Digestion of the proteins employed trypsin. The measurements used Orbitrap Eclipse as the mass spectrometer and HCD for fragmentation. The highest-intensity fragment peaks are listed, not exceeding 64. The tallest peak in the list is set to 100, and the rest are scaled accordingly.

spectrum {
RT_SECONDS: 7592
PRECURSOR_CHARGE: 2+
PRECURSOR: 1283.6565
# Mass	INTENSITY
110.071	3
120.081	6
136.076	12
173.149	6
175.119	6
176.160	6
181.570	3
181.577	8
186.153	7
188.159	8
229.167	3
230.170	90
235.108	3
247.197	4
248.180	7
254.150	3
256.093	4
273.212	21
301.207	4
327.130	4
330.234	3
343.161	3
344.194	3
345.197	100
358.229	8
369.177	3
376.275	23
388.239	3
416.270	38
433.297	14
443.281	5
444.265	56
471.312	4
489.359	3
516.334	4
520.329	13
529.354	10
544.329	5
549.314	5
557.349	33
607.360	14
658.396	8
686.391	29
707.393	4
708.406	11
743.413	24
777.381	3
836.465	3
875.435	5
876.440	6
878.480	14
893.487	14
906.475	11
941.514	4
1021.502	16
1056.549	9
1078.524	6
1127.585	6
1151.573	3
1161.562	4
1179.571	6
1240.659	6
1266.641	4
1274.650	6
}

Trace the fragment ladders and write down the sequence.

The precursor m/z of 1283.6565 at charge 2+ translates to a neutral mass of 2565.298 Da.

From the C-terminus, the y series, with water plus one proton (19.018) as its origin:
y1 376.275: +357.257 = K(+229.16)
y2 433.297: +57.022 = G
y3 520.329: +87.032 = S
y4 607.360: +87.031 = S
y5 708.406: +101.046 = T
y6 836.465: +128.059 = Q
y7 893.487: +57.022 = G
y8 1056.549: +163.062 = Y
y9 1127.585: +71.036 = A
y10 1274.650: +147.065 = F
Taking the last y ion from MH+ leaves 1291.66 = residues left unassigned

b ions in order from the N-terminus, measured from a proton (1.007):
b1 345.197: +344.190 = D with the terminal +229.16
b2 444.265: +99.068 = V
b3 557.349: +113.084 = L/I
b4 686.391: +129.042 = E
b5 743.413: +57.022 = G
b6 906.475: +163.062 = Y
b7 1021.502: +115.027 = tentatively D
b8 1078.524: +57.022 = G
b9 1179.571: +101.047 = T

b 1179.571 plus y 1274.650 differs from the neutral mass plus two protons by 113.09 = L/I

Partial sequence: [TMT6plex]-DVLEGY[115.027 Da]GTLFAYGQTSSGK[TMT6plex]. L is written for L/I.

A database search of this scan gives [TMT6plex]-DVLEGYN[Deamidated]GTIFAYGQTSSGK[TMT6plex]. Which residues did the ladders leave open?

115.027 Da is N[Deamidated], whose residues add up to 115.027.
Calculated mass 2565.300 Da; observed 2565.298 Da.

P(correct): 99%
Peaks accounted for: imm(F) = 120.08, imm(Y) = 136.08, cleaved tag = 230.17, internal AY = 235.11, b_1+ = 345.20, y_1+ = 376.28, a_2+ = 416.27, y_2+ = 433.30, b_2+ = 444.27, y_3+ = 520.33, a_3+ = 529.35, b_3+ = 557.35, y_4+ = 607.36, a_4+ = 658.40, b_4+ = 686.39, y_5+ = 708.41, b_5+ = 743.41, y_6+ = 836.47, a_6+ = 878.48, y_7+ = 893.49, b_6+ = 906.48, b_7+ = 1021.50, y_8+ = 1056.55, b_8+ = 1078.52, y_9+ = 1127.59, a_9+ = 1151.57, b_9-H2O+ = 1161.56, b_9+ = 1179.57, y_10+ = 1274.65